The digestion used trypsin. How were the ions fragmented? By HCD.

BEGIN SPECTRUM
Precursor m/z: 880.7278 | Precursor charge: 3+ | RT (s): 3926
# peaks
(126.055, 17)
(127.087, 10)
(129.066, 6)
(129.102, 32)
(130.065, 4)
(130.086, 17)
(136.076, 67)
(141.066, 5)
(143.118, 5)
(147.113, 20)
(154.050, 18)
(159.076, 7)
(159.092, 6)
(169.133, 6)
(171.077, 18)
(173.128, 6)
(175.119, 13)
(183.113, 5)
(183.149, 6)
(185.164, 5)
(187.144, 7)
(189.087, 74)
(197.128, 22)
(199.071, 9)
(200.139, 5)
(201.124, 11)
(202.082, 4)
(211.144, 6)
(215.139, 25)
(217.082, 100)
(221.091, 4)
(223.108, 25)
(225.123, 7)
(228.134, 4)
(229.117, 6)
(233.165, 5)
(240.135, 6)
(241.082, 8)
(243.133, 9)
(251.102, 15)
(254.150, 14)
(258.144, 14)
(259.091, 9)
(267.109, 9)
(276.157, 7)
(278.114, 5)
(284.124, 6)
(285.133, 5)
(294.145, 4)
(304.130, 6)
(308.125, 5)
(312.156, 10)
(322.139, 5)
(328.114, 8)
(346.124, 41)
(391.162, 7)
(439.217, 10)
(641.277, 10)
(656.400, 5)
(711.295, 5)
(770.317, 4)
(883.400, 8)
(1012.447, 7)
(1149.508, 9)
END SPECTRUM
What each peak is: 147.11 [y1], 276.16 [y2], 439.22 [y3], 641.28 [y5], 770.32 [y6], 883.40 [y7], 1012.45 [y8], 1149.51 [y9], 217.08 [b2], 346.12 [b3], 129.10 [y1-H2O], 130.09 [y1-NH3], 258.14 [y2-H2O], 199.07 [b2-H2O], 328.11 [b3-H2O], 189.09 [a2], 141.07 [internal GT-H2O], 159.08 [internal GT], 173.13 [internal IS-CO], 183.11 [internal IS-H2O], 187.14 [internal TL-CO], 197.13 [internal TL-H2O], 201.12 [internal IS], 202.08 [internal NS], 215.14 [internal TL], 221.09 [internal YG], 223.11 [internal SY-CO], 225.12 [internal EI-H2O], 241.08 [internal EE-H2O], 243.13 [internal EI], 251.10 [internal SY], 259.09 [internal EE], 267.11 [internal HE], 278.11 [internal YN], 285.13 [internal FH], 304.13 [internal YGT-H2O], 308.13 [internal SYG], 322.14 [internal YGT], 136.08 [immonium Y]
Possible identities:
#1 SEEISYGTLYNSFHELESDYEK	90%
Mods: none | Chemical formula: C117H166N26O44 | Theoretical neutral mass: 2639.1551 Da | Cleavages seen: 10 of 21 | Observed mass: 2639.162 Da